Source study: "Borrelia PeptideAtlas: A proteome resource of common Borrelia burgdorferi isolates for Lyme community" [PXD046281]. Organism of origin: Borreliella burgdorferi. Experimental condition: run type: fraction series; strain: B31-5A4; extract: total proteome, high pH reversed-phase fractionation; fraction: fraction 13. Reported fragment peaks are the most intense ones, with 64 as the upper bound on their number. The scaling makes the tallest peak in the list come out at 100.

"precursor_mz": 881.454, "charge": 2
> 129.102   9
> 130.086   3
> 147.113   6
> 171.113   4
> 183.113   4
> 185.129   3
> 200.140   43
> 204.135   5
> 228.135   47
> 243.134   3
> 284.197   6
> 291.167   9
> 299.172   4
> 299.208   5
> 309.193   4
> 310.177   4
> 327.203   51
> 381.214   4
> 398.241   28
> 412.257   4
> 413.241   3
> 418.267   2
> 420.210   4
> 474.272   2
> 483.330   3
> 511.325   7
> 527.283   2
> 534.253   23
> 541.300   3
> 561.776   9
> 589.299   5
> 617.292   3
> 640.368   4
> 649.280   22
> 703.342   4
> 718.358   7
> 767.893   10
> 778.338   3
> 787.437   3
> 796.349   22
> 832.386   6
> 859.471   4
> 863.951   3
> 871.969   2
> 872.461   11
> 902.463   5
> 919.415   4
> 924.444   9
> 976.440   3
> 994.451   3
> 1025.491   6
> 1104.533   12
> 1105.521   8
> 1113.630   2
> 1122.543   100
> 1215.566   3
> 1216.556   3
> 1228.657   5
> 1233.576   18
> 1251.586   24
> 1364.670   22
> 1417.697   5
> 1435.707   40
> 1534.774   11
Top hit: NLVALEPTKFN[+0.9840]NESGK
ID confidence: very high
Formula: C77H124N20O27 | Bond coverage: 14 of 15 | Stretches of unproven order: N1-L2
Identified fragments:
y(1)-H2O+ 129.102
y(1)-NH3+ 130.086
y(1)+ 147.113
int VA 171.113
int AL 185.129
a(2)+ 200.140
y(2)+ 204.135
b(2)+ 228.135
int LE 243.134
int LVA 284.197
y(3)+ 291.167
a(3)+ 299.208
b(3)-H2O+ 309.193
b(3)-NH3+ 310.177
b(3)+ 327.203
b(4)-NH3+ 381.214
b(4)+ 398.241
int VALE 413.241
y(4)+ 420.210
int PTKF 474.272
a(5)+ 483.330
b(5)+ 511.325
y(5)+ 534.253
y(10)++ 561.776
int PTKFN[+0.9840] 589.299
y(11)-H2O++ 617.292
b(6)+ 640.368
y(6)+ 649.280
int PTKFN[+0.9840]N 703.342
y(13)++ 718.358
y(14)++ 767.893
y(7)-H2O+ 778.338
y(7)+ 796.349
y(8)+ 924.444
y(9)+ 1025.491
y(10)-H2O+ 1104.533
y(10)-NH3+ 1105.521
b(10)+ 1113.630
y(10)+ 1122.543
b(11)+ 1228.657
y(11)-H2O+ 1233.576
y(11)+ 1251.586
y(12)+ 1364.670
y(13)-H2O+ 1417.697
y(13)+ 1435.707
y(14)+ 1534.774